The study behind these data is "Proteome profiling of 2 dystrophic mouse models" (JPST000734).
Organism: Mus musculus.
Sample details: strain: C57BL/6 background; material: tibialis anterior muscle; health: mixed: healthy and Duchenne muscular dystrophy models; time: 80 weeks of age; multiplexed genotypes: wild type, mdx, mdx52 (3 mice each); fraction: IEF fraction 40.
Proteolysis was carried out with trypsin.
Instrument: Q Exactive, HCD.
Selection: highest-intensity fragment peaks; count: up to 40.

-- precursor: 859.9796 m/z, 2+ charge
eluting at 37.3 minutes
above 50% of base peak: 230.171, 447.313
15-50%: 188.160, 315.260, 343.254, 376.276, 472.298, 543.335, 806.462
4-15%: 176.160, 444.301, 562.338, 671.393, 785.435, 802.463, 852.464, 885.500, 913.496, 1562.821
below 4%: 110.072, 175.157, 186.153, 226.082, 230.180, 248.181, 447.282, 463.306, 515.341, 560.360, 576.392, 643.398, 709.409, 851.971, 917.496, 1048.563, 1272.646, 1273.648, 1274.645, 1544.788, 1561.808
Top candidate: (+229.16)-IEAQNQPFDAK(+229.16)
Match confidence: 0.99
Mods: a TMT 6/10/11-plex tag on the N-terminus and a TMT 6/10/11-plex tag on K11; Molecular formula: C71[13C]8H125N17[15N]2O23; Calculated mass: 1717.9405 Da; Matched intensity: 84%; Organism: Mus musculus
Explained peaks: [(230.171, "whole tag"), (447.313, "y2"), (472.298, "b2"), (376.276, "y1"), (343.254, "b1"), (315.260, "a1"), (806.462, "y5"), (543.335, "b3"), (671.393, "b4"), (913.496, "b6"), (785.435, "b5"), (562.338, "y3"), (444.301, "a2"), (885.500, "a6"), (643.398, "a4"), (709.409, "y4"), (515.341, "a3"), (917.496, "y6-NH3"), (1274.645, "b9 13C2"), (1273.648, "b9 13C"), (1272.646, "b9"), (1048.563, "y7")]